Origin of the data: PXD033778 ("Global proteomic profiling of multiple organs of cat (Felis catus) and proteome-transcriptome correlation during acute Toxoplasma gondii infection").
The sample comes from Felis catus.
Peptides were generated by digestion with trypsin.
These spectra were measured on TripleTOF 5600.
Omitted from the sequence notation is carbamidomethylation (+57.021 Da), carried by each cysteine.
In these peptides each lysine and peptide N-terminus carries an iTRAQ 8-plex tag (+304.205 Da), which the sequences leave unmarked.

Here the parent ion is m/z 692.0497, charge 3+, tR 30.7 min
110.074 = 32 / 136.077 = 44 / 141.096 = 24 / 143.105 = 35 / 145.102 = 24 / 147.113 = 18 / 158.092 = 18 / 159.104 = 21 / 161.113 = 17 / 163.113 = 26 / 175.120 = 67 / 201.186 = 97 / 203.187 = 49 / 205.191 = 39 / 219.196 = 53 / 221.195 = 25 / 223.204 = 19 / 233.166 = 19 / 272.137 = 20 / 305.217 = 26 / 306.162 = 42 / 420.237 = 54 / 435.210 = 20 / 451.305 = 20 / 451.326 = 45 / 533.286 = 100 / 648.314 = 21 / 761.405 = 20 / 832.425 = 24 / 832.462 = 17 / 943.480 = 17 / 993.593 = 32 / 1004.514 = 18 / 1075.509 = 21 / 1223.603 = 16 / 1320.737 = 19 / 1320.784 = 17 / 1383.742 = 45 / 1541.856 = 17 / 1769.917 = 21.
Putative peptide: DKFNEALDIMNR [fairly confident, 90%]
Modifications: only the fixed ones | Chemical formula: C76[13C]14H148N24[15N]2O27S | Calculated mass: 2073.1138 Da | Intensity explained: 30% | Bond coverage: 7 of 11 | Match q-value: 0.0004 | Neutral mass: 2073.127 Da
Assignments:
* 175.120 = y1 +R
* 533.286 = y4 +IMN
* 648.314 = y5 +D
* 761.405 = y6 +L
* 832.425 = y7 +A
* 1075.509 = y9 +NE
* 420.237 = b1 +D
* 1541.856 = b8
* 158.092 = y1-NH3
* 272.137 = y2-NH3
* 943.480 = y8-H2O